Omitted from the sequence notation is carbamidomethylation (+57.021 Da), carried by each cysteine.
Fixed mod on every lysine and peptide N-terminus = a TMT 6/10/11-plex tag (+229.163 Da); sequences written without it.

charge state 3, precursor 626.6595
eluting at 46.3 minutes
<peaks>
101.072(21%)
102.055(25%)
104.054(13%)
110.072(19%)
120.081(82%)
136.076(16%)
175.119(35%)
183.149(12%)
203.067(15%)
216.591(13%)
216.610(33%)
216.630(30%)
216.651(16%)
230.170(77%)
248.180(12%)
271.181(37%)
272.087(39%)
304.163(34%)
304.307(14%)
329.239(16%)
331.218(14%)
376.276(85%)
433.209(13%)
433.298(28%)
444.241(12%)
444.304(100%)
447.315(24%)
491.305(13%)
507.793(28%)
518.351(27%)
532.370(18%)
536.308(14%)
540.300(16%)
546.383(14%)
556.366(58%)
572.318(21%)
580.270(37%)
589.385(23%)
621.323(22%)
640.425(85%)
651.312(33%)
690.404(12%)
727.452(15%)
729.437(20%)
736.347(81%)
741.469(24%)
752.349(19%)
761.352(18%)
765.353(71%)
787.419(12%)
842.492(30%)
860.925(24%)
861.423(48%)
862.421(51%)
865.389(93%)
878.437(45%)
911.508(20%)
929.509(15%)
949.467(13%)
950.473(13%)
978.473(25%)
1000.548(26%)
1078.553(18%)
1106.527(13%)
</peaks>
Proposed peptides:
- TLPVSDSALNAFEER [0.90]
Mods: only the fixed ones | Chemical formula: C79[13C]4H133N20[15N]O28 | Theoretical neutral mass: 1876.9733 Da | Precursor error: -8.9 ppm | Cleavages seen: 13 of 14 | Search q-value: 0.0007 | Measured neutral mass: 1876.957 Da | Stretches of unproven order: P3-V4
Peak assignments: y1+ at 175.119; y2+ at 304.163; y3+ at 433.209; y4+ at 580.270; y5+ at 651.312; y6+ at 765.353; y7+ at 878.437; y8+ at 949.467; b1+ at 331.218; b2+ at 444.304; b4+ at 640.425; b5+ at 727.452; b6+ at 842.492; b7+ at 929.509; b8+ at 1000.548; y7-NH3+ at 861.423; b7-H2O+ at 911.508; immonium E at 102.055; immonium F at 120.081; intact tag at 230.170; y7-NH3+ 13C at 862.421; y8+ 13C at 950.473

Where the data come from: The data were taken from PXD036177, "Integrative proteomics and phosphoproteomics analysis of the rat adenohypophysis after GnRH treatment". The sample analysed here came from Rattus norvegicus. The sample: material: adenohypophysis; multiplexed conditions: negative control and GnRH (gonadorelin) treated. Digested with trypsin. The spectra come from Q Exactive HF, and fragmentation was by HCD.